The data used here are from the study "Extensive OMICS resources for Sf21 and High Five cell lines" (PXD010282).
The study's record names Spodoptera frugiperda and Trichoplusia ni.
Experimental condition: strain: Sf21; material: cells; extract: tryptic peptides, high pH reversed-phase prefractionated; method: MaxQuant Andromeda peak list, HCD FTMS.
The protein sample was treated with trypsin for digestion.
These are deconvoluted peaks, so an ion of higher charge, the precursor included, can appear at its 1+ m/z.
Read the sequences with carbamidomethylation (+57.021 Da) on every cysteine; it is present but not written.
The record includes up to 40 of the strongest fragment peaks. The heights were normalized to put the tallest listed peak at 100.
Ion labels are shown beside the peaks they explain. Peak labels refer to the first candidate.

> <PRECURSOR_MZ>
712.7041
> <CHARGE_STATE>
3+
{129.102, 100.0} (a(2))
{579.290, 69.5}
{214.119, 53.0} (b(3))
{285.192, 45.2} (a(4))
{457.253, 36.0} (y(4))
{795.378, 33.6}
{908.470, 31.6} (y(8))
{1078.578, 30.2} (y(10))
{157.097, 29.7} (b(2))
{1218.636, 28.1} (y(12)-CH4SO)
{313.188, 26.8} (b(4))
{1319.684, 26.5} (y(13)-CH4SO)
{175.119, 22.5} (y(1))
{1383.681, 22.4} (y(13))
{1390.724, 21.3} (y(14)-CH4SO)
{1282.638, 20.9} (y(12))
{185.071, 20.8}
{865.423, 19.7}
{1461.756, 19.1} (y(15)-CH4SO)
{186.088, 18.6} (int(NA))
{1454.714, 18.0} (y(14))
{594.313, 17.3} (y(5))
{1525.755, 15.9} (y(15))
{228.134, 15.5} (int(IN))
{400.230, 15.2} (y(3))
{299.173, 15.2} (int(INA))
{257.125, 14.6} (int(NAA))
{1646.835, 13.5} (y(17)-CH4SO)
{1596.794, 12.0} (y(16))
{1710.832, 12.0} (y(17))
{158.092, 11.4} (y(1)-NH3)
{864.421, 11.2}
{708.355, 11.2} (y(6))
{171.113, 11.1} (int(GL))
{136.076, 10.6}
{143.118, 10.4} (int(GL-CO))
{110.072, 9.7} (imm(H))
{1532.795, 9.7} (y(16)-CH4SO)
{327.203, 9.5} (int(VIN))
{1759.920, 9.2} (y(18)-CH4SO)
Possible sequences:
#1 GVGVINAAATGM(ox)GLLSNHGPQR, probability 99%
Mods: oxidation on M12 | Share of listed intensity explained: 82% | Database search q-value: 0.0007 | Measured neutral mass: 2135.090 Da | Residues the ladder does not order: G1-V2, G11-M12, G13-L14, L15-S16, P20-Q21